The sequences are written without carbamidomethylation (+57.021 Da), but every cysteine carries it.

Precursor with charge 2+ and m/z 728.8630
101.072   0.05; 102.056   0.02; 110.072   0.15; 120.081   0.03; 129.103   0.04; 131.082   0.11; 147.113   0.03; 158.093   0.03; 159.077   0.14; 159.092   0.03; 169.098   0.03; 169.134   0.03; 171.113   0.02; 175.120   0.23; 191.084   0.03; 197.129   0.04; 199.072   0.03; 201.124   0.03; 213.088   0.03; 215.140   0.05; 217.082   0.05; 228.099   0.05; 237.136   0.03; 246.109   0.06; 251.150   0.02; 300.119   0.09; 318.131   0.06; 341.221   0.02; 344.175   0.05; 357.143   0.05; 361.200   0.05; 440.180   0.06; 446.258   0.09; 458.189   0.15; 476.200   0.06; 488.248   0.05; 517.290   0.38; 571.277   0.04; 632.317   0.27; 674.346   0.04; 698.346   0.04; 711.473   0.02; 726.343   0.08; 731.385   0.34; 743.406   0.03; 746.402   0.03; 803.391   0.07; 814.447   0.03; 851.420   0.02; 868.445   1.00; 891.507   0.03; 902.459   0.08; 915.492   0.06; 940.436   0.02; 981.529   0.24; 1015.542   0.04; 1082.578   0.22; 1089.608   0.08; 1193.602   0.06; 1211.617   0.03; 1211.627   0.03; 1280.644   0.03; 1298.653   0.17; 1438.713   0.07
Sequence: SASETIHVDGVWR (prob. 0.99)
Mods: none | Chemical formula: C63H97N19O21 | Calculated mass: 1455.7106 Da | Explained intensity: 79% | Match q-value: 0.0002 | Source protein: Betaine aldehyde dehydrogenase (gbsA2, A0ABY3Z0N0) | Species: Streptomyces rimosus | Precursor neutral mass: 1455.711 Da | Order taken from the database: S1-A2, G10-V11
Fragment assignments: 102.056 [imm. E], 110.072 [imm. H], 131.082 [a2], 158.093 [y1-NH3], 159.077 [b2], 159.092 [imm. W], 175.120 [y1], 197.129 [int(TI-H2O)], 199.072 [int(SE-H2O)], 215.140 [int(TI)], 217.082 [int(SE)], 228.099 [b3-H2O], 237.136 [int(HV)], 246.109 [b3], 251.150 [int(IH)], 300.119 [int(SET-H2O)], 318.131 [int(SET)], 344.175 [y2-NH3], 357.143 [b4-H2O], 361.200 [y2], 458.189 [b5-H2O], 476.200 [b5], 517.290 [y4], 571.277 [b6-H2O], 632.317 [y5], 698.346 [a7], 726.343 [b7], 731.385 [y6], 851.420 [y7-NH3], 868.445 [y7], 940.436 [b9], 981.529 [y8], 1082.578 [y9], 1193.602 [y10-H2O], 1211.617 [y10], 1280.644 [y11-H2O], 1298.653 [y11]

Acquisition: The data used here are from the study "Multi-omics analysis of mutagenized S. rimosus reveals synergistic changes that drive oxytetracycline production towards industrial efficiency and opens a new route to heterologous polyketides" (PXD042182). The sample is from Streptomyces rimosus subsp. rimosus. The sample: material: cells. The digestion used trypsin. Instrument of acquisition: Q Exactive HF. Multiply charged fragments may be listed at their singly charged m/z, since the data were charge-deconvoluted.